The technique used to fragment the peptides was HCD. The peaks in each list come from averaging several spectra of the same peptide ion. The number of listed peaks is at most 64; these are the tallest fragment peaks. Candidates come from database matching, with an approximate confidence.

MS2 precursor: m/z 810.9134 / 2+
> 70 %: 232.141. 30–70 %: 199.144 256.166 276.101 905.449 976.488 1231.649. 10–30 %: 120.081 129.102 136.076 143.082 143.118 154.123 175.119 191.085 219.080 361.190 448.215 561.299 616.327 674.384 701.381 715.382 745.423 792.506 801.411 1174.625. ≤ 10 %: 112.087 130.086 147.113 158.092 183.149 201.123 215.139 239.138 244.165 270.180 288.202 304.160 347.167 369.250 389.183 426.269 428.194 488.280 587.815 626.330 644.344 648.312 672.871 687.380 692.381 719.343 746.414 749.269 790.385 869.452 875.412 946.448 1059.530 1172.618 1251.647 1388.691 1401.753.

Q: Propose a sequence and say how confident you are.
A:
- SMGLGK[Propionamide]AC[Carbamidomethyl]ALITDGR (confidence 99%)

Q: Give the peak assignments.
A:
175.119,y(1)
232.141,y(2)
347.167,y(3)
448.215,y(4)
561.299,y(5)
674.384,y(6)
745.423,y(7)
905.449,y(8)
976.488,y(9)
219.080,b(2)
276.101,b(3)
389.183,b(4)
158.092,y(1)-17
428.194,b(5)-18
191.085,a(2)
361.190,a(4)
215.139,int IT
112.087,R-17 immonium
746.414,y(7) M+1

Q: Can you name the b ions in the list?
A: b2, b3 and b4.

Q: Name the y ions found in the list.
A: y1, y2, y3, y4, y5, y6, y7, y8 and y9.

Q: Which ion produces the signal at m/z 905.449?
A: The peak at m/z 905.449 is y(8): the last 8 residues (CALITDGR), charge 1+.